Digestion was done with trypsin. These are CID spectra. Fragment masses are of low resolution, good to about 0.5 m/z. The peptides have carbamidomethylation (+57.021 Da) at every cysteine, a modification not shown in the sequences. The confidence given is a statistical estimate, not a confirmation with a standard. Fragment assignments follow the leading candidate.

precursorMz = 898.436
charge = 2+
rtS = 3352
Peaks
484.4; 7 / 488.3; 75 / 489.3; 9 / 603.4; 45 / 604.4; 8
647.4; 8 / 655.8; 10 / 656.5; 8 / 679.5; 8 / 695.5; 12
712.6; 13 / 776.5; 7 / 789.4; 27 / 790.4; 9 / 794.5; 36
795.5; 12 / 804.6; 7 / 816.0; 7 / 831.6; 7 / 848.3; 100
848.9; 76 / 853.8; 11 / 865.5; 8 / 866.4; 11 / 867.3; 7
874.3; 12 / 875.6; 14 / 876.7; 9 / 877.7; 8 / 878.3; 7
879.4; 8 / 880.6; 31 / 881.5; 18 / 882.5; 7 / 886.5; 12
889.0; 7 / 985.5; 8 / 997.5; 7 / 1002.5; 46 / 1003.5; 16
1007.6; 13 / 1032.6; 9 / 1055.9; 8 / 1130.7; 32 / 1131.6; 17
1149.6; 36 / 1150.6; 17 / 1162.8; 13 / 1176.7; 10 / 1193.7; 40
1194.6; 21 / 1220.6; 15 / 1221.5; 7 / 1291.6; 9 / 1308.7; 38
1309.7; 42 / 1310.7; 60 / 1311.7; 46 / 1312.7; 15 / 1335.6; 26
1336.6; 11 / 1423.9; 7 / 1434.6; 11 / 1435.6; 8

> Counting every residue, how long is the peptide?
Peptide length = 15 residues.

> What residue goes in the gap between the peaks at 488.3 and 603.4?
The distance between the peaks is 115.1, which fits the residue mass of aspartate (D), 115.0.

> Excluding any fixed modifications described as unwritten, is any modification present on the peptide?
No.

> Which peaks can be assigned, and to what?
y4 488.3, y5 +D 603.4, y6 +W 789.4, y8 +VN 1002.5, y9 +F 1149.6, y10 +A 1220.6, y11 +D 1335.6, y12 +V 1434.6, y14^2 +YV 848.9, b6 647.4, b7 +F 794.5, b9 +VN 1007.6, b10 +W 1193.7, b11 +D 1308.7, y8-NH3 985.5, b7-H2O 776.5, b8-H2O 875.6, b10-NH3 1176.7, b11-NH3 1291.6, a8 865.5, y4 iso1 489.3, y5 iso1 604.4, y6 iso1 790.4, b7 iso1 795.5, b8-H2O iso1 876.7, y8 iso1 1003.5, y9 iso1 1150.6, b10 iso1 1194.6, y10 iso1 1221.5, y11 iso1 1336.6, y12 iso1 1435.6

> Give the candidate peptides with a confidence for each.
VYVVDAFVNWDPESR (confident)

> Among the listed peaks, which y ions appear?
y4, y5, y6, y8, y9, y10, y11, y12 and y14.

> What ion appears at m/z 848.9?
Ion: y14^2. m/z: 848.9. Corresponds to the last 14 residues (YVVDAFVNWDPESR), charge 2+.

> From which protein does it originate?
phosphoenolpyruvate carboxykinase (ATP) (CHLRE_02g141400v5, A8J0N7), residues 161 to 175.